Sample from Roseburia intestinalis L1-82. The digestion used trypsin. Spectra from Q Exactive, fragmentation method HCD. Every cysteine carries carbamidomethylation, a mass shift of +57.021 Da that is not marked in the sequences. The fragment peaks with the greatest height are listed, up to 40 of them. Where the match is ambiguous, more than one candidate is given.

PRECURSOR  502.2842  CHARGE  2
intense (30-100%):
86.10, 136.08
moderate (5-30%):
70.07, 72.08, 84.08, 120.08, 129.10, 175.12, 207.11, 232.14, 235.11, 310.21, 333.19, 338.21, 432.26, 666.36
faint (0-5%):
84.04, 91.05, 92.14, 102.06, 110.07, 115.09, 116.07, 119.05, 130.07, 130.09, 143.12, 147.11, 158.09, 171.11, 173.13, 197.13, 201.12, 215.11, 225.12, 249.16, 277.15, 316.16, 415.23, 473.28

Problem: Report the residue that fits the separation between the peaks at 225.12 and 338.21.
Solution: The distance between the peaks is 113.09, which fits the residue mass of leucine or isoleucine (L/I), 113.08.

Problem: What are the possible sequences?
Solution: [-17.0265]-QLIYAVTGR (99%)

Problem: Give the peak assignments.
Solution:
- 72.08: imm V
- 84.04: a1
- 86.10: imm L/I
- 136.08: imm Y
- 143.12: internal-AV-CO
- 158.09: y1-NH3
- 171.11: internal-AV
- 173.13: internal-VT-CO
- 175.12: y1
- 197.13: a2
- 201.12: internal-VT
- 207.11: b2-H2O
- 215.11: y2-NH3
- 225.12: b2
- 232.14: y2
- 235.11: internal-YA
- 249.16: internal-IY-CO
- 277.15: internal-IY
- 310.21: a3
- 316.16: y3-NH3
- 333.19: y3
- 338.21: b3
- 415.23: y4-NH3
- 432.26: y4
- 666.36: y6

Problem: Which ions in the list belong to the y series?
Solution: y1, y2, y3, y4 and y6.

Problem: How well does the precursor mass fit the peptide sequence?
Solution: Computed m/z 502.2822, giving +4.0 ppm error.

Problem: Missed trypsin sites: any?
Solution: No.